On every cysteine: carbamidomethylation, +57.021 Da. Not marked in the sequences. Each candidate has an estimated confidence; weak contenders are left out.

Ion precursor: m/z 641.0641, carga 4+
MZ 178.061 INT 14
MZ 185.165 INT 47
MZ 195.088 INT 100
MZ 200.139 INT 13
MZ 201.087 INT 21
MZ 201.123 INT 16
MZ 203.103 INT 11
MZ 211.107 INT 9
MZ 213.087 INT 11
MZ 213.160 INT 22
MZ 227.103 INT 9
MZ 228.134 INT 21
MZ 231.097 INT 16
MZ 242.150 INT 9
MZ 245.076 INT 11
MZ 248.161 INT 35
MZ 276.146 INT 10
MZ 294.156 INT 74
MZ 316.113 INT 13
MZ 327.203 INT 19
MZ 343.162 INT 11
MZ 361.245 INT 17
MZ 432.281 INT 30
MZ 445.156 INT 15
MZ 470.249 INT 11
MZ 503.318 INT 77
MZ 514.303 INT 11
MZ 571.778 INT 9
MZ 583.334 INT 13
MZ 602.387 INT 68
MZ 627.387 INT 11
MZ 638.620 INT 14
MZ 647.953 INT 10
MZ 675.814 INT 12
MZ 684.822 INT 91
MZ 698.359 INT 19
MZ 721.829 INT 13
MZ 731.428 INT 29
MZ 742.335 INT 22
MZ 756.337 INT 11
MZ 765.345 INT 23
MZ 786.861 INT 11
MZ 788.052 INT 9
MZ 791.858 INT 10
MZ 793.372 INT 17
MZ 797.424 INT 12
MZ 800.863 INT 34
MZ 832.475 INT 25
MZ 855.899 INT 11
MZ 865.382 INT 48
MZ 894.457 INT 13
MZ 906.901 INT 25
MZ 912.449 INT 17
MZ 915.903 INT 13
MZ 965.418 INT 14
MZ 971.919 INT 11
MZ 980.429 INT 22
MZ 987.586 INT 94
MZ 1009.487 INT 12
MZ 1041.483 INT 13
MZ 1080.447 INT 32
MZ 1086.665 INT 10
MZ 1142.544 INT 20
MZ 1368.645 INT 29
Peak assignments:
248.16: y2
361.25: y3
432.28: y4
503.32: y5
602.39: y6
731.43: y7
832.48: y8
201.09: b2
316.11: b3
445.16: b4
721.83: b13^2
765.35: b14^2
800.86: b15^2
865.38: b16^2
915.90: b17^2
980.43: b18^2
756.34: b14-18^2
791.86: b15-18^2
906.90: b17-18^2
971.92: b18-17^2
242.15: internal VAA
Best match: AEDELKNANDRADSAETEVAALTK (prob. 0.99)
Elemental formula: C104H173N31O44
Calculated mass: 2560.2253 Da
Error: +0.8 ppm
Bonds covered: 13 of 23
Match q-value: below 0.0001
Protein match: Tropomyosin (NEMVEDRAFT_v1g237239, Q6S5G5)
Protein positions: 25-48
Neutral mass: 2560.227 Da
Residues whose order the peaks leave open: A1-E2, L5-D13, T23-K24

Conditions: Taxon: Nematostella vectensis. The digesting enzyme was trypsin. These are HCD spectra acquired on Q Exactive.